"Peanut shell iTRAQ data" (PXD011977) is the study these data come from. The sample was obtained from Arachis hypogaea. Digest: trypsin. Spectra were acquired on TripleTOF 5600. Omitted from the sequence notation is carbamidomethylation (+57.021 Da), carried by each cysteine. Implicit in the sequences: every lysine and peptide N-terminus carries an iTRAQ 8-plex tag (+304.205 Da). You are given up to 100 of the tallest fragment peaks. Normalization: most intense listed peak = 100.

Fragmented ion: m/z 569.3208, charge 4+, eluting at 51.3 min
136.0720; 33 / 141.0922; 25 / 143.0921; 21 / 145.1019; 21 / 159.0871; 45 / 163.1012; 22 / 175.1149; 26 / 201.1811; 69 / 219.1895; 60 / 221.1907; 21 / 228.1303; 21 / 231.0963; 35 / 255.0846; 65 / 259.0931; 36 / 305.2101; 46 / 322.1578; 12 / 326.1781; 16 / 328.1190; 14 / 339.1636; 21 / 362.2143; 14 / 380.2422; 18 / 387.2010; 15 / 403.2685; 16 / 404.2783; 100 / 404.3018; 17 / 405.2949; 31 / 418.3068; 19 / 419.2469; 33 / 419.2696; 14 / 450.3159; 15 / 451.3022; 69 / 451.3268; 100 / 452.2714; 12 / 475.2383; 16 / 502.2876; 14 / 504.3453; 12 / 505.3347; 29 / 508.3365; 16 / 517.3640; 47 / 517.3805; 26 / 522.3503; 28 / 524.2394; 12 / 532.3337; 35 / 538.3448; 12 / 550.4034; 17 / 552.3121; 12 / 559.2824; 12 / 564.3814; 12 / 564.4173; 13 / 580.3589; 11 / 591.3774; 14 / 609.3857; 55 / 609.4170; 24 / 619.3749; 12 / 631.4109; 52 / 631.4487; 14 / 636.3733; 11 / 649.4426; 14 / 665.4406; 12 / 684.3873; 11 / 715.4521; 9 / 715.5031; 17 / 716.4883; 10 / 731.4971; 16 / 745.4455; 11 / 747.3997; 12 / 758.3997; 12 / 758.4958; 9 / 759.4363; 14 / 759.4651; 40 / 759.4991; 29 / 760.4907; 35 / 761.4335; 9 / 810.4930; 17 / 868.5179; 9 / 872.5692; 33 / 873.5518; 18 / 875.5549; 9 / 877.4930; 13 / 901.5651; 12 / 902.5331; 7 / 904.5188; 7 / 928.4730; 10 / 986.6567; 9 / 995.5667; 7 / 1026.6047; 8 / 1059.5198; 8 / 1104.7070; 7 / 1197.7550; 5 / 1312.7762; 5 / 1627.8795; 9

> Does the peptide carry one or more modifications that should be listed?
Yes, specifically oxidation on M12.

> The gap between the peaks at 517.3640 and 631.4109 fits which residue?
A residue mass of 114.0429, that of asparagine (N), matches the observed gap of 114.0469.

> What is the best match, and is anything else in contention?
1. VLNQLLTEMDGM(ox)SAK	0.90
2. VLNQLLTEM(ox)DGMSAK	0.10
The peaks do not settle the modification site.

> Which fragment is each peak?
305.2101	whole tag
404.2783	b1
451.3268	y1
504.3453	y2-H2O
505.3347	y2-NH3
517.3640	b2
522.3503	y2
591.3774	y3-H2O
609.3857	y3
631.4109	b3
758.3997	y11++
759.4651	b4
928.4730	y6
1059.5198	y7

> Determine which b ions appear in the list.
b1, b2, b3 and b4.

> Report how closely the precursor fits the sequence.
Compared with the calculated m/z (569.3128), the error amounts to +14.1 ppm.

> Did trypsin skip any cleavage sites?
No missed sites.